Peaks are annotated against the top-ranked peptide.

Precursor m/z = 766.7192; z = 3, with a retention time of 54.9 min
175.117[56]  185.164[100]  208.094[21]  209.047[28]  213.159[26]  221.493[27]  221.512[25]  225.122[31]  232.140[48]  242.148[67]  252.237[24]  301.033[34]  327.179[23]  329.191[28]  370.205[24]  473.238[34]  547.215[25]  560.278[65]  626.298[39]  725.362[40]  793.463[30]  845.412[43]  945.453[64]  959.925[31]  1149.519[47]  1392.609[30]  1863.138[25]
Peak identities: [(175.117, "y1 +R"), (232.140, "y2 +G"), (626.298, "y5 +QHE"), (725.362, "y6 +V"), (945.453, "y8 +GY"), (473.238, "y8^2"), (1392.609, "y13"), (213.159, "b2 +VI"), (793.463, "b8"), (185.164, "a2"), (242.148, "internal IGA")]
ID: VIVHSGTVIGADGFGYVQHEGR [90%]
Mods: none
Theoretical neutral mass: 2297.1553 Da
Share of listed intensity explained: 52%
Bond coverage: 8 of 21
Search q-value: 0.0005
Organism: Nitrospira moscoviensis
Precursor neutral mass: 2297.136 Da

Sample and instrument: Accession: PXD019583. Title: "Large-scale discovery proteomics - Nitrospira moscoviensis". organism=Nitrospira moscoviensis. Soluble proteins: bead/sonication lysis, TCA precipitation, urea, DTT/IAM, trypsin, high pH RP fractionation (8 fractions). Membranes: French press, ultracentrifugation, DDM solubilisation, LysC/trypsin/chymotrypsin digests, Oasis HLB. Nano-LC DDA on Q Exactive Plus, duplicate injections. Sample details: run type: fraction series; strain: M-1; genome: NZ_CP011801.1; material: cells; medium: NOB mineral salts medium with nitrite; setting: membrane bioreactor, steady state; extract: soluble protein fraction, high pH reversed-phase fractionated; fraction: high pH fraction 6. Protein cleavage by trypsin.